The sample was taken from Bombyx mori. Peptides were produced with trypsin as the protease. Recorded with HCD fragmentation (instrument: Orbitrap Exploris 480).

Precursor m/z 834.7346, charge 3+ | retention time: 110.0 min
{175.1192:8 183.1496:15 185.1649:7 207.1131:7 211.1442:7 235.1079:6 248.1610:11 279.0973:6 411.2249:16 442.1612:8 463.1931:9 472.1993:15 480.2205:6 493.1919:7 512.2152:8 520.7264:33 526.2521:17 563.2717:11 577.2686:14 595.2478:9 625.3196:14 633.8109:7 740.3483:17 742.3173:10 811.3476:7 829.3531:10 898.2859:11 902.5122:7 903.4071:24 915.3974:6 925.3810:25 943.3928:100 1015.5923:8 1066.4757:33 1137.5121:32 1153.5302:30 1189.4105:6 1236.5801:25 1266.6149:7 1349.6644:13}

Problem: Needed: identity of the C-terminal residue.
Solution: It is lysine (K).

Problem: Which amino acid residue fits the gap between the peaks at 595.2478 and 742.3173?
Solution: That is a gap of 147.0695, so it matches phenylalanine (F) (residue mass 147.0684).

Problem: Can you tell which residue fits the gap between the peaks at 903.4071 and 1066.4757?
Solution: A gap of 163.0686 fits tyrosine (Y), residue mass 163.0633.

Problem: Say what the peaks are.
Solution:
mz,ion
943.3928,b8
1066.4757,y8
520.7264,b9^2
1137.5121,y9
1153.5302,b10
1236.5801,y10
925.3810,b8-18
903.4071,y7
526.2521,y4
740.3483,y6
411.2249,y3
472.1993,b8^2
183.1496,internal PL-28
577.2686,b10^2
625.3196,y5
1349.6644,y11
248.1610,y2
742.3173,b6
829.3531,b7
463.1931,b4-17
595.2478,b5
442.1612,internal YYD
512.2152,b9-17^2
493.1919,internal YDVD
1266.6149,b11
633.8109,b11^2
211.1442,internal PL
207.1131,internal FS-28
279.0973,internal YD
480.2205,b4
235.1079,internal FS
915.3974,a8

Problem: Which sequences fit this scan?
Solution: {"DNIHDFSNPLIVAYYDVDYTK": "99%"}

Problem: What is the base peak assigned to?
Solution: m/z 943.3928 is b8: the first 8 residues (DNIHDFSN), charge 1+.

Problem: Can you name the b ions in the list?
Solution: b4, b5, b6, b7, b8, b9, b10 and b11.

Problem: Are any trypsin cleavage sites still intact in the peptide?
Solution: No site was missed.